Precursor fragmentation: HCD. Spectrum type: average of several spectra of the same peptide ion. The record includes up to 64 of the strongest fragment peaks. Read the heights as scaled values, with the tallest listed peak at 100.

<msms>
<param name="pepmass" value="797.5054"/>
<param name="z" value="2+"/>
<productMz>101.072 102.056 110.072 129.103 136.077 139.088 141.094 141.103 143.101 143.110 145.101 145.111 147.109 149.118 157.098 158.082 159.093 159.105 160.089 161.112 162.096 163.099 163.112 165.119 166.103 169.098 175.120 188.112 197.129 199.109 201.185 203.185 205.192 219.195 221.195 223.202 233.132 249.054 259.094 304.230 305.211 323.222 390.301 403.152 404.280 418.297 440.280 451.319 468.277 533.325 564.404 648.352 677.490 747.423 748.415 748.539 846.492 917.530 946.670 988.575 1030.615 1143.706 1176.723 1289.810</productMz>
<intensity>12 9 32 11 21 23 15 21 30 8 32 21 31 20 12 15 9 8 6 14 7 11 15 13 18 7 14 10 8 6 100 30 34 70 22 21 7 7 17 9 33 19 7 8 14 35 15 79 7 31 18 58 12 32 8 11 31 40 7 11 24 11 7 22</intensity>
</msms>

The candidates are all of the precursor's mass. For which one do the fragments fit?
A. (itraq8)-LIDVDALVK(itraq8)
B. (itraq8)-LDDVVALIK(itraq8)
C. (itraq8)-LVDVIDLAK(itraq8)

Answer: B
Matched b and y ion counts: 4 for A, 14 for B and 4 for C.

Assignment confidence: high
Matched peaks:
- 305.211: tag ion
- 390.301: a1
- 418.297: b1
- 451.319: y1
- 533.325: b2
- 564.404: y2
- 648.352: b3
- 677.490: y3
- 747.423: b4
- 748.415: b4 13C
- 748.539: y4
- 846.492: b5
- 917.530: b6
- 946.670: y6
- 1030.615: b7
- 1143.706: b8
- 1176.723: y8